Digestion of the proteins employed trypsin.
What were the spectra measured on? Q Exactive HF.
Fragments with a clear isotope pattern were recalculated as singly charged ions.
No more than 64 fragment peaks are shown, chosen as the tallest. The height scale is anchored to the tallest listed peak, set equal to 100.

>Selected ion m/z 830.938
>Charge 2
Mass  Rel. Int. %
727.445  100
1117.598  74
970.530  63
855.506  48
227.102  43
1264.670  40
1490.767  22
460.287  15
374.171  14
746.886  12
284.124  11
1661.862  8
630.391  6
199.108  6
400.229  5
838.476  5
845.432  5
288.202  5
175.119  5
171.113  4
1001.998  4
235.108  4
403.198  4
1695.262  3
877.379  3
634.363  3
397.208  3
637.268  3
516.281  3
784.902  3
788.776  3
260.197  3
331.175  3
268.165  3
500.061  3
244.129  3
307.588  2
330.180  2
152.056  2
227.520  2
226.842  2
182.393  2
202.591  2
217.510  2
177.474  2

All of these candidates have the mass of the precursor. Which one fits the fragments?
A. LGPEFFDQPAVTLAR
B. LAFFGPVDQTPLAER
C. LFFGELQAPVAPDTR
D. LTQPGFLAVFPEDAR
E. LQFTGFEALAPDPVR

Answer: A

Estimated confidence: 99%
What each peak is: y1 = 175.119, y4 = 460.287, y6 = 630.391, y7 = 727.445, y8 = 855.506, y9 = 970.530, y10 = 1117.598, y11 = 1264.670, y13 = 1490.767, b2 = 171.113, b3 = 268.165, b4 = 397.208, y8-NH3 = 838.476, int(PE-CO) = 199.108, int(PE) = 227.102, int(GPE) = 284.124, int(PEF) = 374.171